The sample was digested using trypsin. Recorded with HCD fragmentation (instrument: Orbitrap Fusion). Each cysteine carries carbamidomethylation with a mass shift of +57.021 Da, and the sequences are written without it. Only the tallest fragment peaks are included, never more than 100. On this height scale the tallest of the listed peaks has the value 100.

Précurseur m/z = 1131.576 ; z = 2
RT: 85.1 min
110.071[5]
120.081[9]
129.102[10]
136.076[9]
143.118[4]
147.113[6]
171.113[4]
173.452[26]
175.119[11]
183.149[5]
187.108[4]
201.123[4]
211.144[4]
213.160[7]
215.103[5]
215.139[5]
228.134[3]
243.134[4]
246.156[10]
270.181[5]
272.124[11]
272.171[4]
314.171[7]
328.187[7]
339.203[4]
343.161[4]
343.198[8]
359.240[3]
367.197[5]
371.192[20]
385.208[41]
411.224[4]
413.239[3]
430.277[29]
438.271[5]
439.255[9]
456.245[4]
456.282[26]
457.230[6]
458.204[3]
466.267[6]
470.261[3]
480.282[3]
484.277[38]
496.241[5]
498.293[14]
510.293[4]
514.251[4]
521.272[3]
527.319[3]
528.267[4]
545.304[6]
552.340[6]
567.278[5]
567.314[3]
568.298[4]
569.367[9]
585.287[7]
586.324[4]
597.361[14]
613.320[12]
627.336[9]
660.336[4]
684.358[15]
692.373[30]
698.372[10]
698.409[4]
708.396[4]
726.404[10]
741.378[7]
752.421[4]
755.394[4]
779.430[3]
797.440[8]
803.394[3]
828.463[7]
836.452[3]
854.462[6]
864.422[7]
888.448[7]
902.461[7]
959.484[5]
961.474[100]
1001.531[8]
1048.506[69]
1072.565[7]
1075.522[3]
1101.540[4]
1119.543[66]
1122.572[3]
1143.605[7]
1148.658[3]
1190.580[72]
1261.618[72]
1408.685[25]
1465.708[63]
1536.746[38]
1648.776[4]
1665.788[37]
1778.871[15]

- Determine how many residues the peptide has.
  23 residues.

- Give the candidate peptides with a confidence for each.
  LGVDVIEAGFAAASPGDFDAIAR
Match confidence: very high
Other possibilities: nothing close

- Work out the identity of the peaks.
  immonium F (120.081), a2 (143.118), b2 (171.113), y1 (175.119), int(VD-CO) (187.108), int(VI) (213.160), int(VD) (215.103), int(IE-CO) (215.139), int(IE) (243.134), y2 (246.156), b3 (270.181), int(GVD) (272.124), int(VDV) (314.171), int(DVI) (328.187), y3 (359.240), b4-H2O (367.197), int(GVDV) (371.192), b4 (385.208), int(VIEA) (413.239), y4 (430.277), a5 (456.282), int(DVIE) (457.230), b5-H2O (466.267), b5 (484.277), y5 (545.304), a6 (569.367), b6 (597.361), y6 (692.373), a7 (698.409), b7-H2O (708.396), b7 (726.404), b8-H2O (779.430), b8 (797.440), b9-H2O (836.452), b9 (854.462), y8 (864.422), y9 (961.474), b10 (1001.531), y10 (1048.506), b11 (1072.565), y11-H2O (1101.540), y11 (1119.543), prec-H2O++ (1122.572), b12 (1143.605), y12 (1190.580), y13 (1261.618), y14 (1408.685), y15 (1465.708), y16 (1536.746), y17 (1665.788), y18 (1778.871)

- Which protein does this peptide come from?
  2-isopropylmalate synthase (leuA, A0A2D3WET8, Sulfurospirillum cavolei), residues 39 to 61; number of other genes with the same peptide: 1.

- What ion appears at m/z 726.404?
  m/z 726.404 is b7: the first 7 residues (LGVDVIE), charge 1+.

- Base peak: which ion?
  At m/z 961.474 the ion is y9, which denotes the last 9 residues (PGDFDAIAR), charge 1+.

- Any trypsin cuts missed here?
  The peptide contains none.